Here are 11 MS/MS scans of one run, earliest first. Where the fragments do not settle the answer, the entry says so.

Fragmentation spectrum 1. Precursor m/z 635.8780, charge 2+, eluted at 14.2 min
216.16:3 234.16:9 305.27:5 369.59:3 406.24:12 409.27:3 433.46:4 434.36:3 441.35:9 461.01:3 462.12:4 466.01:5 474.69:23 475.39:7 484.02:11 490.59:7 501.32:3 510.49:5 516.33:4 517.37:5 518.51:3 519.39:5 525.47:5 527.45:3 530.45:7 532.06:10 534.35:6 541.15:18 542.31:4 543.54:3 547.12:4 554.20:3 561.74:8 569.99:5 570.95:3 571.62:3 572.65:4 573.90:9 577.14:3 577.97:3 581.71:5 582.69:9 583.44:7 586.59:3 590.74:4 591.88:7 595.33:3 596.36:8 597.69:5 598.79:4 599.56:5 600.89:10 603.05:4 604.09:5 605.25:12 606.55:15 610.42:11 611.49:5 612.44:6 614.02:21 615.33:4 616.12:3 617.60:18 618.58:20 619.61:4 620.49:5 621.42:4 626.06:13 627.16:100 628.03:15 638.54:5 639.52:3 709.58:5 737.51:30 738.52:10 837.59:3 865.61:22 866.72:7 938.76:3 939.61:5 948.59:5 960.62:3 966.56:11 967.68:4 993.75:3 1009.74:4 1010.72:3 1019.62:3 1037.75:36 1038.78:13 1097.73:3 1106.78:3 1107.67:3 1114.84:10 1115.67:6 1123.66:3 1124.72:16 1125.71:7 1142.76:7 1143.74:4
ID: RPATVLVQTASK
Match probability: 99%
Modified residues: none
Monoisotopic mass: 1269.7405 Da
Stretches of unproven order: P2-V5
Assignments: 216.16 y(2)-H2O | 234.16 y(2) | 305.27 y(3) | 406.24 y(4) | 409.27 b(4)-NH3 | 484.02 b(9)^2 | 516.33 y(5)-H2O | 517.37 y(5)-NH3 | 525.47 b(5) | 534.35 y(5) | 610.42 a(6) | 620.49 b(6)-H2O | 627.16 parent-H2O^2 | 638.54 b(6) | 737.51 b(7) | 738.52 b(7) M+1 | 865.61 b(8) | 866.72 b(8) M+1 | 948.59 b(9)-H2O | 966.56 b(9) | 967.68 b(9) M+1 | 1019.62 b(10)-H2O | 1037.75 b(10) | 1038.78 b(10) M+1 | 1097.73 y(11)-NH3 | 1106.78 b(11)-H2O | 1107.67 b(11)-NH3 | 1114.84 y(11) | 1115.67 y(11) M+1 | 1124.72 b(11) | 1125.71 b(11) M+1

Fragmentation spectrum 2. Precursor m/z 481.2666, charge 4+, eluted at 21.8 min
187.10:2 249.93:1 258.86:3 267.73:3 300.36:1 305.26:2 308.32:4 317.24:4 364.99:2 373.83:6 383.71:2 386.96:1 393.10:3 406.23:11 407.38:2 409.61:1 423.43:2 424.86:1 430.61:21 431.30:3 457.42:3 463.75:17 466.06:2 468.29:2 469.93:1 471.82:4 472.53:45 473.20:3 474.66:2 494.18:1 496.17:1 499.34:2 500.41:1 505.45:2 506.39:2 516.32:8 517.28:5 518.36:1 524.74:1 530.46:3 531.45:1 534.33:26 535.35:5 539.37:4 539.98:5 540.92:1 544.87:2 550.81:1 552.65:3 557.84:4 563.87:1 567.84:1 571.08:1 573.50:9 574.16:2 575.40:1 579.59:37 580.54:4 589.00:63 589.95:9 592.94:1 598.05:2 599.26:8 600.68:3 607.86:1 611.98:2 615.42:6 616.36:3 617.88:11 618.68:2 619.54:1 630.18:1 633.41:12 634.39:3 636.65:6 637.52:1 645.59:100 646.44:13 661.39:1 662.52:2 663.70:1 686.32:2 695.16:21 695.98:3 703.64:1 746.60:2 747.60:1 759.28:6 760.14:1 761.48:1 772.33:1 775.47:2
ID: ADSGIHARPATVLVQTASK
Match probability: 99%
Modified residues: none
Monoisotopic mass: 1921.0381 Da
Stretches of unproven order: S3-T11, A17-K19
Assignments: 305.26 y(3) | 406.23 y(4) | 407.38 y(4) M+1 | 430.61 b(13)^3 | 463.75 b(14)^3 | 516.32 y(5)-H2O | 534.33 y(5) | 535.35 y(5) M+1 | 539.37 b(11)^2 | 579.59 y(17)^3 | 589.00 b(12)^2 | 615.42 y(6)-H2O | 617.88 y(18)^3 | 633.41 y(6) | 645.59 b(13)^2 | 695.16 b(14)^2 | 746.60 y(7) | 747.60 y(7) M+1

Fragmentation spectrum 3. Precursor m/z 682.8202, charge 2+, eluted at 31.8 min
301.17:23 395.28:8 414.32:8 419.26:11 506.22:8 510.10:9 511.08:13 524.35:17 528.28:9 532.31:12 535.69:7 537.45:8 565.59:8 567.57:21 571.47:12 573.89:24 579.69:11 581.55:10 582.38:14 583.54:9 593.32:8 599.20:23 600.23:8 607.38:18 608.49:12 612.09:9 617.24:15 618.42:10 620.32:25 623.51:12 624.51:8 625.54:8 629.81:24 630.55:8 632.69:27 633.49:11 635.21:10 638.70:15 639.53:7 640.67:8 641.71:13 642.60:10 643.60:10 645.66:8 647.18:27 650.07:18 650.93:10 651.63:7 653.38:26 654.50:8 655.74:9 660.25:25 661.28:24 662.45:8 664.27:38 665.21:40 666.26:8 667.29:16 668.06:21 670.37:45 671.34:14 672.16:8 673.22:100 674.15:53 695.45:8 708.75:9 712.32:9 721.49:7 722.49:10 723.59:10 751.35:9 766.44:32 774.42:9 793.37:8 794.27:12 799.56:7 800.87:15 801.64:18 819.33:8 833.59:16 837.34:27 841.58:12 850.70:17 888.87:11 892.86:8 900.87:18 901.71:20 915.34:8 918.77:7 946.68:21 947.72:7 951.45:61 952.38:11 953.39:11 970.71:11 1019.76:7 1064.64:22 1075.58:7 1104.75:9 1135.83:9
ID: NDALNALEETM[Oxidation]K
Match probability: 99%
Modified residues: oxidation on M11
Monoisotopic mass: 1363.6289 Da
Stretches of unproven order: N1-A3, T10-K12
Assignments: 301.17 b(3) | 395.28 y(3) | 414.32 b(4) | 506.22 y(4)-H2O | 524.35 y(4) | 528.28 b(5) | 582.38 b(6)-NH3 | 599.20 b(6) | 600.23 b(6) M+1 | 653.38 y(5) | 654.50 y(5) M+1 | 695.45 b(7)-NH3 | 712.32 b(7) | 766.44 y(6) | 819.33 y(7)-H2O | 837.34 y(7) | 841.58 b(8) | 951.45 y(8) | 952.38 y(8) M+1 | 1064.64 y(9)

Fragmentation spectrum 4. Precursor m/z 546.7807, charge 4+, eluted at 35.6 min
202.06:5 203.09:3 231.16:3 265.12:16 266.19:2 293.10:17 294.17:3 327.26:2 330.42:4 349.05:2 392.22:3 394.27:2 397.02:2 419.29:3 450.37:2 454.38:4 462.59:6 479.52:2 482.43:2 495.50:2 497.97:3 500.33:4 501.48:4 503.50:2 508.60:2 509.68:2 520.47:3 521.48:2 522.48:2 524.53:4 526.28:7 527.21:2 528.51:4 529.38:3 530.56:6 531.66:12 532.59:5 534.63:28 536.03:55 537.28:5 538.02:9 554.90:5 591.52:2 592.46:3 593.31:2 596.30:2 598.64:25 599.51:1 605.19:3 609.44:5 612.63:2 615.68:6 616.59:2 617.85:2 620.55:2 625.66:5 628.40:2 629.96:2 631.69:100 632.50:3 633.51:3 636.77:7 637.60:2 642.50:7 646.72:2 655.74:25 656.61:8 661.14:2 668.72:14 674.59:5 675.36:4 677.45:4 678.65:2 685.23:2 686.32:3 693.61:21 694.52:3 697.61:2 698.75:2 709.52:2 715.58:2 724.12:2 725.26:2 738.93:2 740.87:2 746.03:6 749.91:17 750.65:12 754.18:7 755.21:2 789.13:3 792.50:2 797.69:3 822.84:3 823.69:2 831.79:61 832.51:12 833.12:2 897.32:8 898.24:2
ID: YEVMYIIRPNIDEE[Carbamidomethyl]SKK
Match probability: 25%
Lower-ranked matches: YEVMYIIRPNIDEESK[Carbamidomethyl]K, probability 20%; YEVMYIIRPNIDE[Carbamidomethyl]ESKK, probability 20%
The peaks do not settle the modification site.
Assignments, assuming the first: 265.12 a(2) | 293.10 b(2) | 392.22 b(3) | 534.63 b(8)^2 | 598.64 y(14)^3 | 631.69 y(15)^3 | 677.45 y(5) | 678.65 y(5) M+1 | 686.32 b(5) | 693.61 y(11)^2 | 749.91 y(12)^2 | 792.50 y(6) | 831.79 y(13)^2

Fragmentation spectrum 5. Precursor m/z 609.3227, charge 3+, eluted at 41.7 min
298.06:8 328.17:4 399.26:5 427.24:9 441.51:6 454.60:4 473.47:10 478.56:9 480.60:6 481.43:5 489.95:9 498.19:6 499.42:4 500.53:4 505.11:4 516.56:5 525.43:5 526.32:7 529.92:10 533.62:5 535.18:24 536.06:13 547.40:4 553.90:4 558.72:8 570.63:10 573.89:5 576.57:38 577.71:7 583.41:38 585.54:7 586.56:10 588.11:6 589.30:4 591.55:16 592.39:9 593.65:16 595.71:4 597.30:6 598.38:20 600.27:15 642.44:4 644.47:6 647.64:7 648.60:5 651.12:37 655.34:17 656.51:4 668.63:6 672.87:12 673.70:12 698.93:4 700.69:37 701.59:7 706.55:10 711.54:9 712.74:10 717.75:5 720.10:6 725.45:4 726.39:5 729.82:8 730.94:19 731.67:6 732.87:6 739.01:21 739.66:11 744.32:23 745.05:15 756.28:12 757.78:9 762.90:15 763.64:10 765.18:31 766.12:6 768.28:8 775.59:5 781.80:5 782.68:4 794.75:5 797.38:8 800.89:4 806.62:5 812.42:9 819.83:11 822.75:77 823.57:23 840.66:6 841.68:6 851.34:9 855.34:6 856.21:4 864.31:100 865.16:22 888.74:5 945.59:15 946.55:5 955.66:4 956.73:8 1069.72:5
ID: [Delta:H(2)C(2)]-VGDEVEIIGLQEENKK
Match probability: 75%
Assignments: 298.06 b(3) | 427.24 b(4) | 473.47 y(8)^2 | 529.92 y(9)^2 | 586.56 y(10)^2 | 651.12 y(11)^2 | 655.34 b(6) | 656.51 b(6) M+1 | 700.69 y(12)^2 | 765.18 y(13)^2 | 768.28 b(7) | 822.75 y(14)^2 | 851.34 y(15)^2 | 945.59 y(8) | 946.55 y(8) M+1

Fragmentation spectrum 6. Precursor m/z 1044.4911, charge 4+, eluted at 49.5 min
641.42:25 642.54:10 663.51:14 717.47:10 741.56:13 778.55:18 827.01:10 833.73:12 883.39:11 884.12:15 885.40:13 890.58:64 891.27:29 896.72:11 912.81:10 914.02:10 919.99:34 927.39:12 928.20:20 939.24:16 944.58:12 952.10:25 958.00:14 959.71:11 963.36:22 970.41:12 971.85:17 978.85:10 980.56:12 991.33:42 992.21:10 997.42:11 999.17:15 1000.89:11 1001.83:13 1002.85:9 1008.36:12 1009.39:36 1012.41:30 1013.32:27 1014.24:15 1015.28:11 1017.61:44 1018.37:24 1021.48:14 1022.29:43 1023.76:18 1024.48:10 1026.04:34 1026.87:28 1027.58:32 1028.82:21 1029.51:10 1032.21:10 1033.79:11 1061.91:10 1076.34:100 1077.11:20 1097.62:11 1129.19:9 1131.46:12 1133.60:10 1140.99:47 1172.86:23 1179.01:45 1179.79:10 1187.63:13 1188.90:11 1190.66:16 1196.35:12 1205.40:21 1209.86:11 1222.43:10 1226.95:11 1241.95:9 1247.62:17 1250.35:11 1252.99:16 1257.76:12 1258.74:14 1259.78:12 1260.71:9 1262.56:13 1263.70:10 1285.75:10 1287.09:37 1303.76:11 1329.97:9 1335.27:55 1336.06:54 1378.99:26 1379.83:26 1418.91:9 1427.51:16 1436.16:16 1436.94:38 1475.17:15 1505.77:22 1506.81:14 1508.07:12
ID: ARNGEIPFFTGIDSPYEEPEAPELVLDSGQHDREAC[Carbamidomethyl]K as its M+1 isotope
Match probability: 65%
Lower-ranked matches: ARNGEIPFFTGIDSPYEEPEAPELVLDSGQ[Deamidated]HDREAC[Carbamidomethyl]K, probability 15%
Deamidation and a 13C precursor both add about 1 Da.
Assignments, assuming the first: 641.42 b(6) | 642.54 b(6) M+1 | 663.51 y(5) | 885.40 b(8) | 890.58 y(23)^3 | 1012.41 b(18)^2 | 1027.58 y(18)^2 | 1076.34 y(19)^2 | 1133.60 b(10) | 1140.99 y(20)^2 | 1187.63 y(10) | 1190.66 b(11) | 1205.40 y(21)^2 | 1209.86 b(22)^2 | 1303.76 b(12) | 1335.27 y(23)^2 | 1436.16 y(25)^2 | 1436.94 b(26)^2 | 1505.77 b(14) | 1506.81 b(14) M+1

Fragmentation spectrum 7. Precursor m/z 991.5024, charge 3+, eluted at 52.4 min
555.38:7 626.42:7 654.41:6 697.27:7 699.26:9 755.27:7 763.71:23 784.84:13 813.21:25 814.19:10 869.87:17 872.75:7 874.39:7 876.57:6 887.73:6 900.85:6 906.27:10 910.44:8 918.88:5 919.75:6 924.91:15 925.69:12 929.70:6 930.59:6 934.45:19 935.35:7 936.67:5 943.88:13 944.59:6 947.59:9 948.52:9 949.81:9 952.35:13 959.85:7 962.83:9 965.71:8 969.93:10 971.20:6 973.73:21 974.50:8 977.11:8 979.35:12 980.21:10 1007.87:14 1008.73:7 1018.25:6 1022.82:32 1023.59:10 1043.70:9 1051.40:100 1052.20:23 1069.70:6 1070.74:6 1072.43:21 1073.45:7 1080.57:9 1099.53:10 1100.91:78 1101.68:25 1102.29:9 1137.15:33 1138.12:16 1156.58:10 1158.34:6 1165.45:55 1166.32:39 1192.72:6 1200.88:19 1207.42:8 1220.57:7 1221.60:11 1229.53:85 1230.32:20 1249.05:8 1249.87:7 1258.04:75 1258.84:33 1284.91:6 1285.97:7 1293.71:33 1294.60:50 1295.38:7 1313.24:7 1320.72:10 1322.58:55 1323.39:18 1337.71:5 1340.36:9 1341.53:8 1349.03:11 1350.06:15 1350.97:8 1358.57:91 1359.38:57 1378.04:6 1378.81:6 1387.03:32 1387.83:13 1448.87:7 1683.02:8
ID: SLEEGQEVSFEIVEGNRGPQASNVVK[Carbamidomethyl]L
Match probability: 35%
Lower-ranked matches: SLEEGQEVSFEIVE[Carbamidomethyl]GNRGPQASNVVKL, probability 15%
The peaks do not settle the modification site.
Assignments, assuming the first: 699.26 y(13)^2 or y(6)-NH3 | 755.27 b(7)-H2O | 763.71 y(14)^2 | 813.21 y(15)^2 | 869.87 y(16)^2 | 874.39 b(16)^2 | 924.91 y(25)^3 or y(17)-H2O^2 | 934.45 y(17)^2 | 952.35 b(17)^2 | 962.83 y(26)^3 | 1007.87 y(18)^2 | 1051.40 y(19)^2 | 1069.70 y(10) | 1100.91 y(20)^2 | 1165.45 y(21)^2 | 1229.53 b(23)^2 or y(22)^2 | 1258.04 y(23)^2 | 1322.58 y(24)^2 | 1387.03 y(25)^2

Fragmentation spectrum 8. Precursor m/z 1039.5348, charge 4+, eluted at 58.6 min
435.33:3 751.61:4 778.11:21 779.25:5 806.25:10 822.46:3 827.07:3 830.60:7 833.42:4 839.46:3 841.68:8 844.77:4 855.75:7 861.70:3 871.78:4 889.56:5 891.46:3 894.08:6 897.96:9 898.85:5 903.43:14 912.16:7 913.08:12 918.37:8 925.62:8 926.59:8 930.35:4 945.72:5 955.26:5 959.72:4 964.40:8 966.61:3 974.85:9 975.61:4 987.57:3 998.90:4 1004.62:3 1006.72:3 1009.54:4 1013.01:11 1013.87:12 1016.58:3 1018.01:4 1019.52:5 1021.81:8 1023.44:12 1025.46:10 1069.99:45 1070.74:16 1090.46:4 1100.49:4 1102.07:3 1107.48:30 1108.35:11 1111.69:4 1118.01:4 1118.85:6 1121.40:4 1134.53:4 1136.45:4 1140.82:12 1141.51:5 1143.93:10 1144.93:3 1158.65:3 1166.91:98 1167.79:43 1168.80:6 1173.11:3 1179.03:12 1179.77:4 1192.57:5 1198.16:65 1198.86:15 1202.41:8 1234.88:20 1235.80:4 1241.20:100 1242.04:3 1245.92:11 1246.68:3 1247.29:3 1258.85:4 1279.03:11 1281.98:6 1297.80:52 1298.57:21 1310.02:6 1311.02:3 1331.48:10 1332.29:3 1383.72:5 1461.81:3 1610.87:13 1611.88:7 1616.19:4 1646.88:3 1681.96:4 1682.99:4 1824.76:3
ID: YTGLEGDVLGIDRFGASAPGETIIN[Deamidated]EYGFSVPNVVNRVK
Match probability: 50%
Lower-ranked matches: YTGLEGDVLGIDRFGASAPGETIINEYGFSVPNVVNRVK as its M+1 isotope, probability 25%
Deamidation and a 13C precursor both add about 1 Da.
Assignments, assuming the first: 435.33 b(4) | 925.62 y(8) | 974.85 y(27)^3 or y(17)^2 | 987.57 b(10)-H2O | 1025.46 y(18)^2 | 1069.99 y(30)^3 | 1107.48 y(31)^3 | 1111.69 y(10) | 1140.82 y(32)^3 | 1166.91 y(21)^2 | 1179.03 y(33)^3 | 1198.16 y(34)^3 | 1241.20 y(35)^3 | 1245.92 y(23)^2 | 1258.85 y(11) | 1279.03 y(36)^3 | 1297.80 y(37)^3 | 1383.72 y(26)^2 | 1646.88 b(16)-H2O

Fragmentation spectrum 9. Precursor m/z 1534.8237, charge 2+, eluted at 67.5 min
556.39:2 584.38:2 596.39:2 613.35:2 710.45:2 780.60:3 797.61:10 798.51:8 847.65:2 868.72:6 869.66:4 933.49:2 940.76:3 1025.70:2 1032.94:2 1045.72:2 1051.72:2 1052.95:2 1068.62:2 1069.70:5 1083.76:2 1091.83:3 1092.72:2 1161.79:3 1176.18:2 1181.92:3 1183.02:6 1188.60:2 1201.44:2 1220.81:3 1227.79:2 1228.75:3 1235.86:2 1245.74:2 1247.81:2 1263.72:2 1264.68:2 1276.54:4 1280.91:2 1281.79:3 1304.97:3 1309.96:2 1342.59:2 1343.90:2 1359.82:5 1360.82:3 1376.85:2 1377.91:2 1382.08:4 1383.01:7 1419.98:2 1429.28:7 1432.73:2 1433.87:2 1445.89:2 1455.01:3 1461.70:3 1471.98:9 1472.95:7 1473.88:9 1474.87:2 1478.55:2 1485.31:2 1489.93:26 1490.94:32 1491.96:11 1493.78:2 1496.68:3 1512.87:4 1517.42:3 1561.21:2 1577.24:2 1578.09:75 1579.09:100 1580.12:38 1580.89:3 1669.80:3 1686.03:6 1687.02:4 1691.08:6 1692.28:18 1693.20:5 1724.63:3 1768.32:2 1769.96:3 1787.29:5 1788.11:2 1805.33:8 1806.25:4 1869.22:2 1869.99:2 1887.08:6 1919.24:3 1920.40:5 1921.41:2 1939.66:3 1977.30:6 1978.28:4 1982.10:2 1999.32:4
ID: IGMTQVFAEN[Deamidated]GDLIPVTVIEAAPN[Deamidated]VVLQK
Match probability: 35%
Lower-ranked matches: IGMTQVFAEN[Deamidated]GDLIPVTVIEAAPNVVLQ[Deamidated]K, probability 30%; IGMTQ[Deamidated]VFAENGDLIPVTVIEAAPN[Deamidated]VVLQK, probability 10%; IGMTQ[Deamidated]VFAENGDLIPVTVIEAAPNVVLQ[Deamidated]K, probability 10%
The peaks do not settle the modification site.
Assignments, assuming the first: 613.35 b(6)-NH3 | 780.60 y(7)-H2O | 940.76 y(9) | 1069.70 y(10) | 1183.02 y(11) | 1247.81 b(12)-NH3 | 1264.68 b(12) | 1281.79 y(12) | 1359.82 b(13)-H2O | 1377.91 b(13) | 1383.01 y(13) | 1473.88 b(14)-NH3 | 1474.87 b(14)-NH3 M+1 | 1478.55 y(28)^2 | 1490.94 b(14) | 1491.96 b(14) M+1 | 1561.21 y(15)-H2O | 1579.09 y(15) | 1580.12 y(15) M+1 | 1692.28 y(16) | 1693.20 y(16) M+1 | 1769.96 b(17)-H2O | 1787.29 y(17)-H2O | 1805.33 y(17) | 1806.25 y(17) M+1 | 1869.99 b(18)-NH3 | 1887.08 b(18) | 1920.40 y(18) | 1921.41 y(18) M+1 | 1977.30 y(19) | 1978.28 y(19) M+1

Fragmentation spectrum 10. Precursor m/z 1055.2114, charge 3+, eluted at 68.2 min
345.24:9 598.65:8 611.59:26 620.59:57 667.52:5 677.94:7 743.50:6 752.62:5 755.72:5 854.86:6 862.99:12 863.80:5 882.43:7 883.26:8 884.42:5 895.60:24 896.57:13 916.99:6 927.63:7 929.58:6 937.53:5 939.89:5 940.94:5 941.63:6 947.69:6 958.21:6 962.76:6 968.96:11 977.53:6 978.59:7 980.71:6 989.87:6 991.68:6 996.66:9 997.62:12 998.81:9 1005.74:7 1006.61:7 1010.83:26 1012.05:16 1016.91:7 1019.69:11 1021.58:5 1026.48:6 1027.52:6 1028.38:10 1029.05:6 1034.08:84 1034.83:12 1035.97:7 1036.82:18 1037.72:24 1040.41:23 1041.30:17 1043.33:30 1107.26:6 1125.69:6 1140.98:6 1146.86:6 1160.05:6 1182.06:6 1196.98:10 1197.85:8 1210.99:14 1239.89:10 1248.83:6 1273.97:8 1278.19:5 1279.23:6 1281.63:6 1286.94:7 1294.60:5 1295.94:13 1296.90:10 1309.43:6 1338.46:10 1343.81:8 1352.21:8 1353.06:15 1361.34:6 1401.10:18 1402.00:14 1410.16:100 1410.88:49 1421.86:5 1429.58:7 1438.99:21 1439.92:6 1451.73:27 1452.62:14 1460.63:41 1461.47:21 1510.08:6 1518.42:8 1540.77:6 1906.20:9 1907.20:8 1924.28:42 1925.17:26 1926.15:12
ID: EQ[Deamidated]IEQAVRQ[Deamidated]ILEAIGEDPNREGLLDTPK
Match probability: 45%
Lower-ranked matches: EQIEQ[Deamidated]AVRQ[Deamidated]ILEAIGEDPNREGLLDTPK, probability 35%; EQ[Deamidated]IEQ[Deamidated]AVRQILEAIGEDPNREGLLDTPK, probability 10%
The peaks do not settle the modification site.
Assignments, assuming the first: 345.24 y(3) | 620.59 y(11)^2 | 677.94 y(12)^2 | 743.50 y(7) | 862.99 y(16)^2 | 937.53 b(8)-H2O | 1028.38 y(9) | 1040.41 y(19)^2 | 1125.69 y(10)-NH3 | 1146.86 b(20)^2 | 1210.99 b(21)^2 | 1239.89 b(22)^2 or y(11) | 1295.94 b(23)^2 | 1353.06 b(24)^2 | 1410.16 b(25)^2 | 1451.73 b(26)-H2O^2 | 1460.63 b(26)^2 | 1540.77 y(14)

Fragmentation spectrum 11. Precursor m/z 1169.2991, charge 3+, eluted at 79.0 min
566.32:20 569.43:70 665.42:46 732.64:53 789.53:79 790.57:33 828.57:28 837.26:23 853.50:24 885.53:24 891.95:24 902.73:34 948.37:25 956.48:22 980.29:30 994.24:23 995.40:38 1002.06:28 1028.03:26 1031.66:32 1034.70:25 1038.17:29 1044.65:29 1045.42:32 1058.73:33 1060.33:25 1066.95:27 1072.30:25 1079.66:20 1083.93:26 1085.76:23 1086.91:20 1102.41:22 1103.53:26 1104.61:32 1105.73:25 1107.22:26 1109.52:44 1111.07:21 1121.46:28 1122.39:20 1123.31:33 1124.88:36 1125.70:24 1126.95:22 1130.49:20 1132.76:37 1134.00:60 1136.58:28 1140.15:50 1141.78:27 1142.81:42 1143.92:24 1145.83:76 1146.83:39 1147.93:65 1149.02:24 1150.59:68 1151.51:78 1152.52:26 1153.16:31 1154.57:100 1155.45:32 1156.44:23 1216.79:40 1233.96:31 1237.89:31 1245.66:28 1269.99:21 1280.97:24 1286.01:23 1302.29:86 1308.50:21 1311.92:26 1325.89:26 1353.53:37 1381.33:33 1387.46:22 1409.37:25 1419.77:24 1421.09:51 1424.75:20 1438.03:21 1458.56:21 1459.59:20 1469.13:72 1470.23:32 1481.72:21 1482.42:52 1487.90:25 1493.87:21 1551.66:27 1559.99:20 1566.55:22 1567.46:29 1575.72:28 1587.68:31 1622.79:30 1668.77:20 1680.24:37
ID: QAGVPIVPGSQGIIENVEEAVSLAN[Deamidated]EIGYPVIIK as its M+1 isotope
Match probability: 50%
Lower-ranked matches: QAGVPIVPGSQ[Deamidated]GIIEN[Deamidated]VEEAVSLANEIGYPVIIK, probability 15%; Q[Deamidated]AGVPIVPGSQGIIENVEEAVSLANEIGYPVIIK as its M+1 isotope, probability 10%; QAGVPIVPGSQGIIEN[Deamidated]VEEAVSLAN[Deamidated]EIGYPVIIK, probability 10%
Assignments, assuming the first: 566.32 b(6) | 569.43 y(5) | 665.42 b(7) | 732.64 y(6) | 789.53 y(7) | 790.57 y(7) M+1 | 902.73 y(8) | 995.40 b(20)^2 | 1031.66 y(9) | 1034.70 b(11) | 1044.65 b(21)^2 | 1151.51 y(21)^2 | 1237.89 b(25)^2 | 1302.29 b(26)^2 | 1387.46 b(28)^2 | 1421.09 y(27)^2 | 1469.13 b(29)^2 | 1575.72 y(30)^2 | 1680.24 b(33)^2

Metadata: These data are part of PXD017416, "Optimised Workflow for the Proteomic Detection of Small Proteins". Organism: Bacillus subtilis subsp. subtilis str. 168. The proteins were cleaved with trypsin. Tandem mass spectra were obtained by CID. Expect fragment mass errors of up to 0.5 m/z.